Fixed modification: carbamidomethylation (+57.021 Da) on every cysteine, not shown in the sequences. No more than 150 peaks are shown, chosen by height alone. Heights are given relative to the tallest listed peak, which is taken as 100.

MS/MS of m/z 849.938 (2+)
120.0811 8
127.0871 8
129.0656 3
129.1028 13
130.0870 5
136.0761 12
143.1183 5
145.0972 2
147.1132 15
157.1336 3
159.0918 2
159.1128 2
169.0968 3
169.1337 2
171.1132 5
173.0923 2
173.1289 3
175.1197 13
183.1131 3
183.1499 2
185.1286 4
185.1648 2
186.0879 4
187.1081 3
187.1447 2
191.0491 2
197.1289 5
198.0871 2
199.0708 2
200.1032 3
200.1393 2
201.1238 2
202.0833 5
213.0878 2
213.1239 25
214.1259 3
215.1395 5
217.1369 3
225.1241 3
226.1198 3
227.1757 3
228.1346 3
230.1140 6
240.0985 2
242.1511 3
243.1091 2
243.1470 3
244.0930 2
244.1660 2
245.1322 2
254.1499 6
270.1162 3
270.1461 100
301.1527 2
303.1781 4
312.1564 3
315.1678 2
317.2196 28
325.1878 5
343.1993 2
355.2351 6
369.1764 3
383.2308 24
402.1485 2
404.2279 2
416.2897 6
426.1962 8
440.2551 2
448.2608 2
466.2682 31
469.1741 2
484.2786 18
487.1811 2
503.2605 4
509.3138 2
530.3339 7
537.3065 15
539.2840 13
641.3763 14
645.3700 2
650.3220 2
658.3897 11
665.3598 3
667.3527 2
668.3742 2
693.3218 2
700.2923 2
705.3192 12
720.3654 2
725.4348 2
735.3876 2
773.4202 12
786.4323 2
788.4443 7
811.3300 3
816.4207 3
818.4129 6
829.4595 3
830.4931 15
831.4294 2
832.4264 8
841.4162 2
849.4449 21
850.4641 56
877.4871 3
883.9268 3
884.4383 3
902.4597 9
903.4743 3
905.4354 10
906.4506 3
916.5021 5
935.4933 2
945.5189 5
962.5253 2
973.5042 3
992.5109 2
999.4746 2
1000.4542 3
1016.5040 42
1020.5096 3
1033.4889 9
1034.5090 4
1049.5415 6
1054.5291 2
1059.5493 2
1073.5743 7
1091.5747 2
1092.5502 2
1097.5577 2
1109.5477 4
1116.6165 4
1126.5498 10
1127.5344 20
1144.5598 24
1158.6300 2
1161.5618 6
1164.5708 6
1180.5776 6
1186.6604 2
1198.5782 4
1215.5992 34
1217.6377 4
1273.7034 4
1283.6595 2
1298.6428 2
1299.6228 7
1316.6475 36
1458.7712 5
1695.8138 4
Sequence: (fo)-LAGLTAQNEDQNVGIK (prob. 0.90)
Formula: C71H119N21O27
Monoisotopic mass: 1697.8584 Da
Matched intensity: 54%
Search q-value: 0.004
Measured neutral mass: 1697.861 Da
Labelled peaks: int AG = 129.0656; y1-H2O = 129.1028; y1-NH3 = 130.0870; int GL-CO = 143.1183; int TA-CO = 145.0972; y1 = 147.1132; int GL = 171.1132; int TA = 173.0923; a2 = 185.1286; int LT-CO = 187.1447; int LT-H2O = 197.1289; int AQ = 200.1032; b2 = 213.1239; b2 13C = 214.1259; int LT = 215.1395; a3 = 242.1511; int QN = 243.1091; int NE = 244.0930; b3 = 270.1461; int TAQ = 301.1527; y3 = 317.2196; int AGLT = 343.1993; a4 = 355.2351; b4 = 383.2308; y4 = 416.2897; b5-H2O = 466.2682; b5 = 484.2786; int QNED = 487.1811; y5 = 530.3339; b6-H2O = 537.3065; y6 = 658.3897; b7-H2O = 665.3598; y7 = 773.4202; y8 = 902.4597; y9-NH3 = 999.4746; y9 = 1016.5040; y10-H2O = 1126.5498; y10-NH3 = 1127.5344; y10 = 1144.5598; y11-NH3 = 1198.5782; y11 = 1215.5992; y12-H2O = 1298.6428; y12-NH3 = 1299.6228; y12 = 1316.6475

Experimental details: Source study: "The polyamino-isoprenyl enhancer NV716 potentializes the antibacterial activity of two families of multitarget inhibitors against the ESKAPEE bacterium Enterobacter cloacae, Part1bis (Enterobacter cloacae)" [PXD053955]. Organism of origin: Enterobacter cloacae. Recorded for this sample: strain: ATCC 23355; material: cell lysate; extract: streptavidin enrichment of click-labelled proteins. Digestion protease: trypsin. The instrument in this experiment was Q Exactive Plus. The software merged each recognised isotope cluster into one peak at charge 1.